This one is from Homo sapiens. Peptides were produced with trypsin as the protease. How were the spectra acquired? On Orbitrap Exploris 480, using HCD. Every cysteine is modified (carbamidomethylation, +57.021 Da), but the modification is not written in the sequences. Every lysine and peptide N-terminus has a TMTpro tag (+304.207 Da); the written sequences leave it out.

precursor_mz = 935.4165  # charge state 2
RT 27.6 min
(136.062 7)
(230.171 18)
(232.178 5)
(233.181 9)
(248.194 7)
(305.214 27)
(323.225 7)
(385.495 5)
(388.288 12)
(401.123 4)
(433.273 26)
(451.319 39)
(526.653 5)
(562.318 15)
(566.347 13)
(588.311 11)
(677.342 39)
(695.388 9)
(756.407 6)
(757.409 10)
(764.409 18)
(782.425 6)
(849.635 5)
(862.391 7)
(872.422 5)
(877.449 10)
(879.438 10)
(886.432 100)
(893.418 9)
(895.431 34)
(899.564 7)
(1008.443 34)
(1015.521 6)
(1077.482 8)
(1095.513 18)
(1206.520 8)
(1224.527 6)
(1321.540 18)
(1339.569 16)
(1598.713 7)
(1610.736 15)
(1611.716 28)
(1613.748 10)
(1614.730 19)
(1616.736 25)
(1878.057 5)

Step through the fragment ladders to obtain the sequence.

Since the precursor at m/z 935.4165 has charge 2+, its neutral mass is 1868.818 Da.

y series, C-terminal end first, starting from the mass of water plus a proton (19.018):
y1 451.319: +432.301 = K(+304.21)
y2 566.347: +115.028 = D
y3 695.388: +129.041 = E
y4 862.391: +167.003 = S(+79.97)
Delta mass, final y ion to intact peptide (MH+): 1007.43 = unidentified residues

b series, read from the N-terminus, starting from a proton (1.007):
b1 433.273: +432.266 = Q with the terminal +304.21
b2 562.318: +129.045 = E
b3 677.342: +115.024 = D
b5 893.418: +216.076 = a gap that fits D + T, or E + S (order open)
b6 1008.443: +115.025 = D

Sequence with mass gaps: QED<gap 216.076>DS(ph)EDK.

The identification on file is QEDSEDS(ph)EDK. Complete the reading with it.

Gap 216.076 -> SE (216.075)
Whole peptide: calculated 1868.817 Da, measured 1868.818.

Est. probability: 99%
What each peak is: {"y1": 451.319, "y2": 566.347, "y3": 695.388, "y4": 862.391, "b1": 433.273, "b2": 562.318, "b3": 677.342, "b5": 893.418, "b6": 1008.443, "y4-H3PO4": 764.409, "y5-H3PO4": 879.438, "y7-H3PO4": 1095.513, "b9-H3PO4": 1321.540, "prec-H3PO4^2+": 886.432, "intact tag": 305.214}